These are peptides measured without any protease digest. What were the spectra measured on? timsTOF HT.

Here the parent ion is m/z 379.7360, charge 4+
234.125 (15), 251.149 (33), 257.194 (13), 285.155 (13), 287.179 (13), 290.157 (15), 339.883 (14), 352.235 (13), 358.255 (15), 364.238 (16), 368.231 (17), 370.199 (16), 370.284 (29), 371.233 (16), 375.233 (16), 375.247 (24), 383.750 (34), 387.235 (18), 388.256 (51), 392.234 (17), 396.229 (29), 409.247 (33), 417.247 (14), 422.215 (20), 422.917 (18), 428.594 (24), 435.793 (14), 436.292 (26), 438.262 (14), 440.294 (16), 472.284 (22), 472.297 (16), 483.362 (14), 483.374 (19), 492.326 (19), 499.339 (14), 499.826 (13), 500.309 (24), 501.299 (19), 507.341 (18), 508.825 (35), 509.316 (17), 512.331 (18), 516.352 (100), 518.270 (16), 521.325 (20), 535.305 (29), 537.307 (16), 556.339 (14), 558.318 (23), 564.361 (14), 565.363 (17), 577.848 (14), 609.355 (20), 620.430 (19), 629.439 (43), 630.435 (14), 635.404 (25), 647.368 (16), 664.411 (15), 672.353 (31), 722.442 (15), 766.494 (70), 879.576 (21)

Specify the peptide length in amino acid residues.
13 residues.

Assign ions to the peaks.
388.256 [y3 +KLQ], 516.352 [y4 +K], 629.439 [y5 +L], 766.494 [y6 +H], 383.750 [y6^2], 879.576 [y7 +L], 440.294 [y7^2], 508.825 [y8^2 +H], 565.363 [y9^2 +I], 371.233 [y3-17], 500.309 [y8-17^2], 375.233 [prec-18^4], 285.155 [internal NGI], 364.238 [internal IHL], 370.284 [internal LKK], 422.215 [internal NGIH], 507.341 [internal HLKK]

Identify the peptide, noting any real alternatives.
- SKNGIHLHLKKLQ (prob. 99%)

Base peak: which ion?
m/z 516.352: y4, the last 4 residues (KKLQ), charge 1+.

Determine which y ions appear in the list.
y3, y4, y5, y6, y7, y8 and y9.

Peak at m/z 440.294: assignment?
Peak at m/z 440.294, assigned y7^2: the last 7 residues (LHLKKLQ), charge 2+.

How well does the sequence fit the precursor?
The m/z should be 379.7334 in theory, so the error is +6.8 ppm.